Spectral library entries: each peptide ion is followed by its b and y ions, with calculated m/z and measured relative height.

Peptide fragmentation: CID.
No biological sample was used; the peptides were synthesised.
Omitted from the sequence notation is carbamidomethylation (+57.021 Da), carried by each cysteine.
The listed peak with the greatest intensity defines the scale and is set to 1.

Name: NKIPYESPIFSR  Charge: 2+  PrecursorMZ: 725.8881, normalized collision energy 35
243.145;0.09 [b2]
356.229;0.33 [b3]
548.277;0.02 [y9++]
604.819;0.06 [y10++]
706.388;0.04 [y6]
745.388;0.02 [b6]
998.494;0.01 [y8]
1095.547;1.00 [y9]
1208.631;0.10 [y10]

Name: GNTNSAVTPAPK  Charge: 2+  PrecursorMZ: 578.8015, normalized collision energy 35
244.166;0.12 [y2]
273.119;0.03 [b3]
315.203;0.03 [y3]
387.162;0.03 [b4]
412.255;0.47 [y4]
474.194;0.09 [b5]
493.269;0.14 [y10++]
513.303;1.00 [y5]
545.231;0.09 [b6]
550.291;0.07 [y11++]
612.372;0.38 [y6]
644.300;0.17 [b7]
683.409;0.24 [y7]
745.348;0.16 [b8]
770.441;0.21 [y8]
842.400;0.02 [b9]
884.484;0.12 [y9]
913.437;0.14 [b10]
985.531;0.05 [y10]
1010.490;0.03 [b11]

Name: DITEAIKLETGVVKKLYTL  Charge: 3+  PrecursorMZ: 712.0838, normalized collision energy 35
229.118;0.04 [b2]
233.150;0.03 [y2]
330.166;0.04 [b3]
383.247;0.01 [y6++]
396.213;0.01 [y3]
432.781;0.05 [y7++]
459.209;0.02 [b4]
482.315;0.03 [y8++]
507.279;0.01 [b9++]
510.826;0.05 [y9++]
530.246;0.08 [b5]
561.350;0.26 [y10++]
586.314;0.04 [b11++]
625.871;0.07 [y11++]
635.848;0.02 [b12++]
637.392;0.19 [y5]
643.330;0.06 [b6]
682.413;0.15 [y12++]
685.382;0.03 [b13++]
746.461;0.28 [y13++]
765.487;0.15 [y6]
803.003;0.29 [y14++]
813.477;0.04 [b15++]
838.521;0.46 [y15++]
864.555;0.12 [y7]
870.019;0.14 [b16++]
884.509;0.03 [b8]
903.043;0.30 [y16++]
951.551;0.24 [b17++]
953.567;1.00 [y17++]
963.624;0.03 [y8]
1002.075;0.07 [b18++]
1013.551;0.09 [b9]
1020.645;0.03 [y9]
1121.693;0.02 [y10]
1171.620;0.04 [b11]
1270.689;0.03 [b12]
1369.757;0.01 [b13]

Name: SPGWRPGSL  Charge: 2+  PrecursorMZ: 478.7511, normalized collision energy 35
185.092;0.13 [b2]
219.134;0.02 [y2]
242.114;0.08 [b3]
276.155;0.04 [y3]
369.688;0.01 [b7++]
373.208;0.32 [y4]
386.709;0.06 [y7++]
413.204;0.14 [b8++]
428.193;0.11 [b4]
435.235;1.00 [y8++]
529.309;0.34 [y5]
584.294;0.29 [b5]
715.389;0.19 [y6]
738.368;0.02 [b7]
772.410;0.64 [y7]
825.400;0.03 [b8]
869.463;0.03 [y8]

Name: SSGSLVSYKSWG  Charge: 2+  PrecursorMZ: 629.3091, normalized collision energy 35
262.119;0.06 [y2]
319.125;0.03 [b4]
349.151;0.07 [y3]
413.708;0.03 [y7++]
432.209;0.14 [b5]
455.237;0.03 [b9++]
470.250;0.11 [y8++]
477.246;0.20 [y4]
498.753;0.04 [b10++]
513.766;0.29 [y9++]
531.277;0.34 [b6]
542.277;0.13 [y10++]
585.793;0.17 [y11++]
591.793;0.44 [b11++]
618.309;0.07 [b7]
640.309;0.24 [y5]
727.341;1.00 [y6]
781.373;0.09 [b8]
826.409;0.65 [y7]
909.468;0.15 [b9]
939.493;0.11 [y8]
996.500;0.26 [b10]
1026.526;0.02 [y9]
1083.547;0.06 [y10]

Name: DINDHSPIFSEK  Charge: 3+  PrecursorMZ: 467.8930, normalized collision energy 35
229.118;0.07 [b2]
255.632;0.01 [y4++]
360.700;0.02 [y6++]
363.187;0.02 [y3]
390.170;0.01 [b7++]
446.712;0.04 [b8++]
510.256;0.10 [y4]
530.259;0.04 [y9++]
587.280;1.00 [y10++]

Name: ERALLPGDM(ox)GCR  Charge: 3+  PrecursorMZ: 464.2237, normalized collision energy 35
270.107;0.04 [y4++]
292.182;0.03 [b5++]
327.620;0.03 [y5++]
340.708;0.04 [b6++]
357.188;0.01 [b3]
369.219;0.02 [b7++]
392.171;0.05 [y3]
404.657;1.00 [y7++]
426.732;0.02 [b8++]
470.272;0.05 [b4]
500.250;0.04 [b9++]
539.206;0.04 [y4]
583.356;0.47 [b5]
608.776;0.02 [b11++]
654.233;0.02 [y5]
711.255;0.05 [y6]
737.430;0.01 [b7]
808.308;0.07 [y7]

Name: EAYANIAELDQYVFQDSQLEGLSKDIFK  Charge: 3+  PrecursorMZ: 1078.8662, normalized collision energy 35
549.230;0.01 [b5]
662.314;0.05 [b6]
682.875;0.02 [y12++]
733.352;0.02 [b7]
737.419;0.02 [y6]
804.417;0.03 [y14++]
862.394;0.02 [b8]
907.525;0.02 [y8]
927.486;0.06 [y16++]
975.478;0.03 [b9]
1009.017;0.03 [y17++]
1036.567;0.01 [y9]
1130.560;0.31 [y19++]
1187.102;0.27 [y20++]
1251.624;0.35 [y21++]
1277.710;0.02 [y11]
1287.142;1.00 [y22++]
1343.684;0.17 [y23++]
1364.742;0.02 [y12]
1400.706;0.05 [y24++]
1436.224;0.12 [y25++]
1517.756;0.04 [y26++]

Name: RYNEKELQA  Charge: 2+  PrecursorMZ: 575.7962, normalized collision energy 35
218.114;0.16 [y2]
320.172;0.11 [b2]
331.198;0.13 [y3]
346.180;0.02 [b5++]
410.701;0.12 [b6++]
416.214;0.02 [y7++]
434.215;0.24 [b3]
460.240;0.04 [y4]
467.243;0.25 [b7++]
497.746;0.03 [y8++]
531.272;0.55 [b8++]
563.257;0.79 [b4]
588.335;0.09 [y5]
691.352;0.56 [b5]
717.378;0.02 [y6]
820.395;0.64 [b6]
831.421;0.02 [y7]
933.479;1.00 [b7]
994.484;0.04 [y8]

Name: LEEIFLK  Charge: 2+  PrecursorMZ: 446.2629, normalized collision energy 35
147.113;0.02 [y1]
243.134;0.40 [b2]
260.197;0.03 [y2]
372.177;0.06 [b3]
407.265;0.07 [y3]
485.261;0.02 [b4]
520.349;0.11 [y4]
632.329;0.03 [b5]
649.392;1.00 [y5]
745.413;0.03 [b6]
778.435;0.17 [y6]